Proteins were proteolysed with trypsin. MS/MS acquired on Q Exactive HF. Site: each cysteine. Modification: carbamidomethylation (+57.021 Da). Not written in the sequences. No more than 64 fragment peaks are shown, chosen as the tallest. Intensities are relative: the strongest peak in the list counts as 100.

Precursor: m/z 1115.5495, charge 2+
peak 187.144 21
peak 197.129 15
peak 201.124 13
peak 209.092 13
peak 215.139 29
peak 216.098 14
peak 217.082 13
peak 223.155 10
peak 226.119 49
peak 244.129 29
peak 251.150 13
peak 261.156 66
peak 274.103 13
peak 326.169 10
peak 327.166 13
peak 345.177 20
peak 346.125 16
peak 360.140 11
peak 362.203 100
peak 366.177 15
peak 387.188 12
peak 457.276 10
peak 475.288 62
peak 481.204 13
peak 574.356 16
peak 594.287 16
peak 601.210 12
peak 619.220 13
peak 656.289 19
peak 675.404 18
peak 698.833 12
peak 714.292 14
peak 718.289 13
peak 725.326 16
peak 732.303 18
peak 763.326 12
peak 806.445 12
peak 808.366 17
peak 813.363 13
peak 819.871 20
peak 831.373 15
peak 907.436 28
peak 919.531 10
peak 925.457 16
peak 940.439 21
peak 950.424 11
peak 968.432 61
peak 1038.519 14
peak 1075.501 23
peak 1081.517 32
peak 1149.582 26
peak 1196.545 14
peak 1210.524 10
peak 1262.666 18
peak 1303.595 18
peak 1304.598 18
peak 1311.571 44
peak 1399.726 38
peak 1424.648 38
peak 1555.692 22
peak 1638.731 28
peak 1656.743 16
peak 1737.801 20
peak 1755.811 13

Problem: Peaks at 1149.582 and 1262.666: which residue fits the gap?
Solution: The residue matching the gap of 113.084 is leucine or isoleucine (L/I), residue mass 113.084.

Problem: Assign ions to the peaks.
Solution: a2 at 187.144 | b2-H2O at 197.129 | internal TV at 201.124 | b2 at 215.139 | internal TN at 216.098 | internal SE at 217.082 | internal HI-CO at 223.155 | y2-NH3 at 244.129 | internal HI at 251.150 | y2 at 261.156 | internal TGD at 274.103 | y3-NH3 at 345.177 | internal SEE at 346.125 | y3 at 362.203 | internal EVH at 366.177 | b4 at 387.188 | y4-H2O at 457.276 | y4 at 475.288 | internal HIDD at 481.204 | y5 at 574.356 | b12 2+ at 656.289 | y6 at 675.404 | b7-H2O at 714.292 | b7 at 732.303 | y7 at 806.445 | b8-H2O at 813.363 | b15-H2O 2+ at 819.871 | b8 at 831.373 | y8 at 919.531 | a9 at 940.439 | b9-H2O at 950.424 | b9 at 968.432 | b10 at 1081.517 | y10 at 1149.582 | b11 at 1196.545 | y11 at 1262.666 | b12 at 1311.571 | y12 at 1399.726 | b13 at 1424.648 | b14 at 1555.692 | b15-H2O at 1638.731 | b15 at 1656.743 | b16-H2O at 1737.801 | b16 at 1755.811

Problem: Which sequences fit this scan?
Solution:
1) LTGDSEEVHIDDLMTVITNK, 0.99

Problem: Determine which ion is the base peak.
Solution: m/z 362.203, ion y3, the last 3 residues (TNK), charge 1+.

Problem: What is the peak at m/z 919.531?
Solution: The annotation at m/z 919.531 is y8, which stands for the last 8 residues (LMTVITNK), charge 1+.